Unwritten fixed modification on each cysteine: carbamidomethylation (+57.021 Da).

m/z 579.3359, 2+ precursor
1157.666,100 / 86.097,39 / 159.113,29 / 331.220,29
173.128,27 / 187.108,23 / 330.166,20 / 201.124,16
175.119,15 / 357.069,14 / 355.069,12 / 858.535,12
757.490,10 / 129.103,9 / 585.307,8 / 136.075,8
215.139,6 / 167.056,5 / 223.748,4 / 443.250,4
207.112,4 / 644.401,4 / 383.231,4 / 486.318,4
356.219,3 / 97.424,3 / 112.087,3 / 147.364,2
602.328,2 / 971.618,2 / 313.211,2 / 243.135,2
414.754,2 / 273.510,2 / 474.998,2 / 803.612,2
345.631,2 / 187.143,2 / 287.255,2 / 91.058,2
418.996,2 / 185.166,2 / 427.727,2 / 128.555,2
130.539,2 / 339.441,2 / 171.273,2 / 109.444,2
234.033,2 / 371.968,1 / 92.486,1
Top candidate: SLELLGVDRR [99%]
Modifications: none
Mass error: +0.7 ppm
Share of listed intensity explained: 59%
Cleavages seen: 5 of 9
Protein match: 5-formaminoimidazole-4-carboxamide-1-(Beta)-D-ribofuranosyl 5'-monophosphate ligase (purP1, A0A060HJF9)
Position in protein: 171-180
Protein's organism: Nitrososphaera viennensis
Peak identities: L/I immonium at 86.097, R-NH3 immonium at 112.087, a2 at 173.128, y1 at 175.119, b2 at 201.124, y2-H2O at 313.211, b3 at 330.166, y2 at 331.220, int(LEL) at 356.219, y7^2+ at 414.754, b4 at 443.250, y5-NH3 at 585.307, parent at 1157.666

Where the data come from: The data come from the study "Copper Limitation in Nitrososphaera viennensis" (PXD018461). Origin (species): Nitrososphaera viennensis EN76. Sample conditions: strain: EN76; material: cells; treatment: copper limitation (TETA chelator); time: 13 days; extract: TRIzol protein extract. Peptides were produced with trypsin as the protease. MS used: Q Exactive Plus. Charge deconvolution was applied to those fragments whose charge was readable.